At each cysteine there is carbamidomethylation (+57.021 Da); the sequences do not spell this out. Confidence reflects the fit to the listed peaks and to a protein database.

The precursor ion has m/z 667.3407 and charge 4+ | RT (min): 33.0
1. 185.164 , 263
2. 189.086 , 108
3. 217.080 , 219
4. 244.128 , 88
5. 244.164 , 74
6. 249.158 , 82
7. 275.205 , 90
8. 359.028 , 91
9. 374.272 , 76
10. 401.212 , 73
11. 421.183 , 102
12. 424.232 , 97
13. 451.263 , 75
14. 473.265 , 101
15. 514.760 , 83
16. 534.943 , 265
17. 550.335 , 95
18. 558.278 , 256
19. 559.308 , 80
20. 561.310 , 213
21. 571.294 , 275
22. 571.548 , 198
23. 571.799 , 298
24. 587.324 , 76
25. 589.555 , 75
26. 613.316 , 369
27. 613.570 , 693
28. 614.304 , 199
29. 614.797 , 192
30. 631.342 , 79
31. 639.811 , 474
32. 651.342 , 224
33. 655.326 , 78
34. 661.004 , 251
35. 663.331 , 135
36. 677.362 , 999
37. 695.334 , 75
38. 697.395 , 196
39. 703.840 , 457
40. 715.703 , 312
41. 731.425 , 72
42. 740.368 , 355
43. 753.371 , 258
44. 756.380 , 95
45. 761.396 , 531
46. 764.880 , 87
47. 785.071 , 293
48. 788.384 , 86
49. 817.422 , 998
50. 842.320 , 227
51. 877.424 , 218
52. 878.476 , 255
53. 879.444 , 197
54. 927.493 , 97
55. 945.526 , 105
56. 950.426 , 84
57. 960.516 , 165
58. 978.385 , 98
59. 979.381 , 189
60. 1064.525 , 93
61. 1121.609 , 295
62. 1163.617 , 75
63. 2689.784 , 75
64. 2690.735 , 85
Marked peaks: y3 = 401.21; y9^2+ = 514.76; y10^2+ = 558.28; y11^2+ = 639.81; y12^2+ = 703.84; y13^2+ = 753.37; y18^3+ = 677.36; y19^3+ = 715.70; y20^3+ = 761.40; y21^3+ = 785.07; y22^3+ = 817.42; y22^4+ = 613.32; b2 = 217.08; b22^3+ = 788.38; y12-NH3^2+ = 695.33; y16-NH3^2+ = 879.44; a2 = 189.09; internal-DPAH = 421.18; y22^4+ isotope = 613.57
Leading candidate: TDPAHDVRVAVVQYSGTGQQRPER 0.99
Intensity explained: 50%
Cleavages seen: 12 of 23
Source protein: Collagen alpha-1(VI) chain (COL6A1, P12109)
Neutral mass: 2665.334 Da

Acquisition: Organism of origin: Homo sapiens. Experimental condition: material: urine; method: MStern blot, Q Exactive, 75 min gradient, DDA. Digested with trypsin. Method used for fragmentation: HCD.